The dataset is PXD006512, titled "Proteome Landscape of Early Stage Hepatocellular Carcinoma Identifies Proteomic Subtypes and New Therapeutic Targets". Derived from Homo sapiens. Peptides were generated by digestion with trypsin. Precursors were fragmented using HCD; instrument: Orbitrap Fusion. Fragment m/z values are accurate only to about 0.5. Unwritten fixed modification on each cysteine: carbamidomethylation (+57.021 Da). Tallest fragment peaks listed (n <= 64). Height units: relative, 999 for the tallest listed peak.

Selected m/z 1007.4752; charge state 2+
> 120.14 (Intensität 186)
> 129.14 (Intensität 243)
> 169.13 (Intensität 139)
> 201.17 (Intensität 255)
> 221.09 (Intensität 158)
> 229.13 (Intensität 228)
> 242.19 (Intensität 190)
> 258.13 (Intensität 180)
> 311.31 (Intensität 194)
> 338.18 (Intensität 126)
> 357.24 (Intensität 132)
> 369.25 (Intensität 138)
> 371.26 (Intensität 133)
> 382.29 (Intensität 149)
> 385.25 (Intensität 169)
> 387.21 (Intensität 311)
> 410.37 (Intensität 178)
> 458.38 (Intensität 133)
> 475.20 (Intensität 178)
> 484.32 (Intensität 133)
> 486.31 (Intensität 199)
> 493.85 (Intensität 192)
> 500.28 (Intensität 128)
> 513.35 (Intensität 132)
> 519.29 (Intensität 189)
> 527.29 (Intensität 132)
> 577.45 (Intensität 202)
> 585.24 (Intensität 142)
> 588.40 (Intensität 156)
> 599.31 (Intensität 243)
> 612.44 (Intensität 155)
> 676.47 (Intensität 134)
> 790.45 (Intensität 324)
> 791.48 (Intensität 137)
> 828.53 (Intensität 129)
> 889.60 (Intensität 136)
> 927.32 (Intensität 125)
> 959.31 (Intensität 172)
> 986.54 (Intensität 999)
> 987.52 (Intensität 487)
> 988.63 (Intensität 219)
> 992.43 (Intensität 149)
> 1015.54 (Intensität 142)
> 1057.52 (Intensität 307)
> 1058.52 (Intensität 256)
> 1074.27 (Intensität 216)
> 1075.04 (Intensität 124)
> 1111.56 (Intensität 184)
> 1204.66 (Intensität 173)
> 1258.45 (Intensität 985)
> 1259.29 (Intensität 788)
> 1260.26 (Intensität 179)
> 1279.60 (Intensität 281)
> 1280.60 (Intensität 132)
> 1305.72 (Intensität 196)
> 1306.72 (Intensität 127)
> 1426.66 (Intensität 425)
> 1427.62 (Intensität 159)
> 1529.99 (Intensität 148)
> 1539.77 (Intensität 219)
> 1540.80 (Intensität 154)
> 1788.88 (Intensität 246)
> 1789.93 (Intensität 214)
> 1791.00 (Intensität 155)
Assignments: 519.29 y4, 992.43 y8, 1279.60 y11, 1426.66 y12, 1539.77 y13, 338.18 b3, 475.20 b4, 588.40 b5, 229.13 y2-NH3, 1204.66 y10-H2O, 1788.88 y15-NH3, 120.14 immonium F, 1280.60 y11 isotope, 1427.62 y12 isotope, 1540.80 y13 isotope, 1789.93 y15-NH3 isotope
Peptide candidates:
* AHEHIFGMVLMNDWSAR - 90%
Modified residues: none | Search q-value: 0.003 | Source protein: Fumarylacetoacetase (FAH, P16930) | Residues: 221-237 | Species: Homo sapiens | Residues the ladder does not order: A1-E3, G7-V9, L10-D13, W14-R17